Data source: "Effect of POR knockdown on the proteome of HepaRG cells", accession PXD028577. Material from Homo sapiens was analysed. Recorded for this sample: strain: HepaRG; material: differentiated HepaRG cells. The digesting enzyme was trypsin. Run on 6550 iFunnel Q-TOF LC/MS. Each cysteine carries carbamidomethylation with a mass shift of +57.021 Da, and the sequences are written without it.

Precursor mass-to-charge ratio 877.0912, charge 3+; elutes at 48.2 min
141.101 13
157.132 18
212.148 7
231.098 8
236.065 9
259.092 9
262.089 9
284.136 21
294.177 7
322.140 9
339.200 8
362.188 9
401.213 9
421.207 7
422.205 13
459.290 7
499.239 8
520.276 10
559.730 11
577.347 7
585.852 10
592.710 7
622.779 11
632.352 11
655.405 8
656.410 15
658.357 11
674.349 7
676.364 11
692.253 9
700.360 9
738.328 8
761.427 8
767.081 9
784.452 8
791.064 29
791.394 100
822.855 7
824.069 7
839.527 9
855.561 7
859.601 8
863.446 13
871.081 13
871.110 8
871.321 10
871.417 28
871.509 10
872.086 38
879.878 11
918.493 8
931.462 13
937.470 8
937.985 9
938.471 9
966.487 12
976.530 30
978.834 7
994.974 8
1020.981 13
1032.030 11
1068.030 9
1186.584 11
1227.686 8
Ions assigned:
871.509,y8
937.470,y17++
994.974,y18++ +D
791.064,y21+++ +PWV
259.092,b2 +EE
658.357,y6-NH3
231.098,a2
871.081,prec-H2O+++
871.417,prec-NH3+++
Peptide: EEPWVDPNSPVLLEDPVLCALAK with a potassium ion in place of a proton (+37.956 Da) (unlocalised)
Estimated confidence: 0.30
Alternatives: SFSASGGERQSQTRDFTGGTGSRPR, 0.05
The evidence is split between these peptides.
Precursor neutral mass: 2628.252 Da